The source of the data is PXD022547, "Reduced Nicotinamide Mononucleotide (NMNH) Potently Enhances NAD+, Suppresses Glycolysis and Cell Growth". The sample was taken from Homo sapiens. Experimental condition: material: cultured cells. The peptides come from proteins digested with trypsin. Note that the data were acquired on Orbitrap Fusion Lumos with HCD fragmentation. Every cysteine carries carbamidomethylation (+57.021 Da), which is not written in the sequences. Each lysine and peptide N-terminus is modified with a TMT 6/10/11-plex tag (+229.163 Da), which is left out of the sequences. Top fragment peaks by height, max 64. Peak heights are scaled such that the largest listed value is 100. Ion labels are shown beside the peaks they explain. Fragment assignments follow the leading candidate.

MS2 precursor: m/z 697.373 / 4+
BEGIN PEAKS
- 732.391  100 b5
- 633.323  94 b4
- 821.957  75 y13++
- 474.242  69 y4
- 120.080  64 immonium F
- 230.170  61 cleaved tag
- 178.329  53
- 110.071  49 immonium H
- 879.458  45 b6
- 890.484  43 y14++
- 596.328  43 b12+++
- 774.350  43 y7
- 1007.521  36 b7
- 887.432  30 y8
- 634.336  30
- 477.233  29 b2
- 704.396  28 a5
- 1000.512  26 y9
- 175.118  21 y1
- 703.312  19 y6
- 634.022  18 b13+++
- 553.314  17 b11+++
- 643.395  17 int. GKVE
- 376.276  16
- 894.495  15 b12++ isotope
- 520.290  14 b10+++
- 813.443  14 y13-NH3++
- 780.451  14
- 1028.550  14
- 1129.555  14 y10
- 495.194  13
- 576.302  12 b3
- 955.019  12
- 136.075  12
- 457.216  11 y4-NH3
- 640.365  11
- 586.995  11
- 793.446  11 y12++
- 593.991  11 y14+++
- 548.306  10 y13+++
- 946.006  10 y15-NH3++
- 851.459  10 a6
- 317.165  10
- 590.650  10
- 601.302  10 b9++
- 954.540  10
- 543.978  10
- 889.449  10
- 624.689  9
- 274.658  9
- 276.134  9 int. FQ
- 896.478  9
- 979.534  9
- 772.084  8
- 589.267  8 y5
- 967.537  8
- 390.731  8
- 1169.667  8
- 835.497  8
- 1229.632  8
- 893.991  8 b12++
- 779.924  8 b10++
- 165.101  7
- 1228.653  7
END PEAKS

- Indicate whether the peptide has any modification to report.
  The answer is no.

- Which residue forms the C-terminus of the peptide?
  Arginine, written R.

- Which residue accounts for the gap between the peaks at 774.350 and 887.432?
  Here the gap is 113.082, a match for leucine or isoleucine (L/I) with its residue mass of 113.084.

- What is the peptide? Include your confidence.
  * SCVGVFQHGKVEIIANDQGNR | 99%

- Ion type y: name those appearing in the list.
  y1, y4, y5, y6, y7, y8, y9, y10, y12, y13 and y14.

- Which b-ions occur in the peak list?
  b2, b3, b4, b5, b6, b7, b9, b10, b11, b12 and b13.

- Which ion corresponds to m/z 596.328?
  m/z 596.328: b12+++, the first 12 residues (SCVGVFQHGKVE), charge 3+.